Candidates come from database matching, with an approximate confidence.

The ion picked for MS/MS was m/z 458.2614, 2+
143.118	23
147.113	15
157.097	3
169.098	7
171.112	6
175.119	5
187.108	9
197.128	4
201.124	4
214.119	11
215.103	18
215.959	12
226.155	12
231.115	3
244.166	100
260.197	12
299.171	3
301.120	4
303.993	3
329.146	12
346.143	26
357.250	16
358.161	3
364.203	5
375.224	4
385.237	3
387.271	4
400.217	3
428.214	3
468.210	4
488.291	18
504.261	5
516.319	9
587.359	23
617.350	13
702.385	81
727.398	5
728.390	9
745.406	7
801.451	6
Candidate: GLQLEDLK, 99%
Modifications: none; Formula: C40H70N10O14; Calculated mass: 914.5073 Da; Explained intensity: 22%; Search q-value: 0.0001; Precursor neutral mass: 914.508 Da; Order not shown by the fragments: G1-L2
Ion assignments: 143.118 a2 | 147.113 y1 | 171.112 b2 | 260.197 y2 | 299.171 b3 | 358.161 int. LED | 364.203 y6-H2O++ | 375.224 y3 | 504.261 y4 | 617.350 y5 | 727.398 y6-H2O | 728.390 y6-NH3 | 745.406 y6
Looks chimeric with: GGVDVMLPK, charge 2, m/z 458.25; its peaks: 214.119 b3 | 244.166 y2 | 329.146 b4 | 357.250 y3 | 428.214 b5 | 488.291 y4 | 587.359 y5 | 702.385 y6 | 801.451 y7

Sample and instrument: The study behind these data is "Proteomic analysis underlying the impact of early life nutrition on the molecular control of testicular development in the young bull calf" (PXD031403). Species of origin: Bos taurus. Experimental condition: material: testes parenchyma. For digestion, trypsin was used. The instrument in this experiment was Q Exactive; ions were fragmented by HCD.